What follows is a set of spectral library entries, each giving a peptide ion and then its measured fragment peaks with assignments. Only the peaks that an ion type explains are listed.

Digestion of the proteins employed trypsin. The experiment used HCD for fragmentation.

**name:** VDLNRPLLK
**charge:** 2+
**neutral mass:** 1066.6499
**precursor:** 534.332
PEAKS
(86.095,100.0) [L/I immonium]  (427.281,71.5) [y7++]  (921.550,57.1) [b8]  (147.112,56.7) [y1]  (201.123,43.4) [int(DL-CO)]  (968.588,42.6) [y8]
(853.559,42.2) [y7]  (740.475,42.2) [y6]  (129.102,39.8) [y1-H2O]  (229.118,39.6) [int(DL)]  (808.468,30.8) [b7]  (525.324,25.7) [p-H2O++]
(893.555,22.0) [a8]  (130.085,21.5) [y1-NH3]  (215.101,20.9) [b2]  (260.196,18.2) [y2]  (484.798,17.9) [y8++]  (598.329,17.7) [b5]
(951.554,15.1) [y8-NH3]
Conf.: 0.99